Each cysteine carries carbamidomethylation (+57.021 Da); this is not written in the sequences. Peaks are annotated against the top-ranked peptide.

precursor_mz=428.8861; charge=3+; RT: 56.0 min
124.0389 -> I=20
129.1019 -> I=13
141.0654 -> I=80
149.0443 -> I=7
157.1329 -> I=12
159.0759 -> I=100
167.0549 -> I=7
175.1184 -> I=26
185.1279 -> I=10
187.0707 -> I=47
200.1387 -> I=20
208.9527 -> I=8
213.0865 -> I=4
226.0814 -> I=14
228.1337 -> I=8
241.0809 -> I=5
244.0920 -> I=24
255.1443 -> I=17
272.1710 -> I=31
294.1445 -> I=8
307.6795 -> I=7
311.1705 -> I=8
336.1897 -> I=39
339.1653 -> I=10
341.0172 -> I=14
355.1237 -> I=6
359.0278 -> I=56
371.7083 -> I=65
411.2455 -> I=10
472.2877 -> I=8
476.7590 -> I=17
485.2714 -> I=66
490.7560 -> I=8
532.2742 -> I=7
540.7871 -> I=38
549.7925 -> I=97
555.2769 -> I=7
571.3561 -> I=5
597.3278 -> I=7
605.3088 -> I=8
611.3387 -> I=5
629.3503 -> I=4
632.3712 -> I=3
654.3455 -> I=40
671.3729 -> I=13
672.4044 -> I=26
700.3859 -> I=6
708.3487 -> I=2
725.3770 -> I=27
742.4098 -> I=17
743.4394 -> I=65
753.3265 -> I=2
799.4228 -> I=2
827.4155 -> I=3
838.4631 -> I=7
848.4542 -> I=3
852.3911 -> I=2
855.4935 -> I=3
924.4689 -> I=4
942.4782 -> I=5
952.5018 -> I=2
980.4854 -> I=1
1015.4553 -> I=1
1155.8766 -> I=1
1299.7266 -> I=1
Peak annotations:
159.0759 → a2
549.7925 → y9^2+
485.2714 → y8^2+
371.7083 → y6^2+
187.0707 → b2
654.3455 → y5-NH3
336.1897 → y5^2+
540.7871 → y9-H2O^2+
272.1710 → y2
725.3770 → y6-NH3
175.1184 → y1
244.0920 → internal EN
200.1387 → internal NL-CO
742.4098 → y6
476.7590 → y8-NH3^2+
255.1443 → y2-NH3
226.0814 → internal EN-H2O
671.3729 → y5
157.1329 → internal LA-CO
411.2455 → y3-NH3
185.1279 → internal LA
605.3088 → y10-H2O^2+
228.1337 → internal NL
597.3278 → y4-NH3
307.6795 → y4^2+
838.4631 → y7-NH3
855.4935 → y7
952.5018 → y8-NH3
Leading candidate: GEENLAGWRPR
Certainty: almost certain
Calculated mass: 1283.6371 Da
Precursor mass error: -0.5 ppm
Backbone bonds with an ion: 8 of 10
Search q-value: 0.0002
Precursor neutral mass: 1283.636 Da
Order taken from the database: G1-E2, W8-R9

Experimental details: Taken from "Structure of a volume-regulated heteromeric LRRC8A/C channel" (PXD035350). Species listed for the study: Homo sapiens and Mus musculus. enzyme=trypsin. Spectrometer: Orbitrap Exploris 480.